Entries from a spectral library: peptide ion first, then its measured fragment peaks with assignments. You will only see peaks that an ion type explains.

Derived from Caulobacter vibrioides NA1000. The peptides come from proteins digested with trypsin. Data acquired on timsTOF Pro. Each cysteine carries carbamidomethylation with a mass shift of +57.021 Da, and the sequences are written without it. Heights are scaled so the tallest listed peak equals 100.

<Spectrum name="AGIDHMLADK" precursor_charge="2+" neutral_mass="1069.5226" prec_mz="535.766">
<mz_values>1070.527 829.385 999.491 714.359 625.275 809.393 924.424 738.362 471.736 942.470 577.299 333.173 446.266</mz_values>
<intensity_values>100.0 36.0 21.5 14.6 9.9 9.7 8.3 6.6 6.6 5.8 5.0 3.9 3.8</intensity_values>
<label>"parent+" "y7+" "y9+" "y6+" "b6+" "b8+" "b9+" "b7+" "y8++" "y8+" "y5+" "y3+" "y4+"</label>
</Spectrum>
Match confidence: very strong, 99%

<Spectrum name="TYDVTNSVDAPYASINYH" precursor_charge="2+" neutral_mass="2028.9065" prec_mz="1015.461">
<mz_values>2029.911 964.452 862.384 380.143 433.176 880.407 562.249 776.356 633.306 580.266 704.333 1035.483 479.214 1150.512 676.285</mz_values>
<intensity_values>100.0 36.2 34.0 24.2 21.4 18.0 14.1 14.1 13.2 12.5 12.2 11.6 11.1 7.0 6.2</intensity_values>
<label>"parent+" "y8+" "b8-H2O+" "b3+" "y3+" "b8+" "b5-H2O+" "y14++" "y5+" "b5+" "y6+" "y9+" "b4+" "y10+" "b6-H2O+"</label>
</Spectrum>
Match confidence: very strong, 99%

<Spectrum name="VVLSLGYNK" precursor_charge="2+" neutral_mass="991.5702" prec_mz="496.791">
<mz_values>794.439 681.353 594.327 481.238 261.153 777.419 893.523 438.256 312.229 464.214 300.189 663.346 424.216 407.189</mz_values>
<intensity_values>100.0 53.5 18.0 13.5 10.1 6.7 4.1 3.4 2.9 2.9 2.8 2.8 2.7 2.1</intensity_values>
<label>"y7+" "y6+" "y5+" "y4+" "y2+" "y7-NH3+" "y8+" "y8-H2O++" "b3+" "y4-NH3+" "internal-VLS" "y6-H2O+" "y3+" "y3-NH3+"</label>
</Spectrum>
Match confidence: very strong, 99%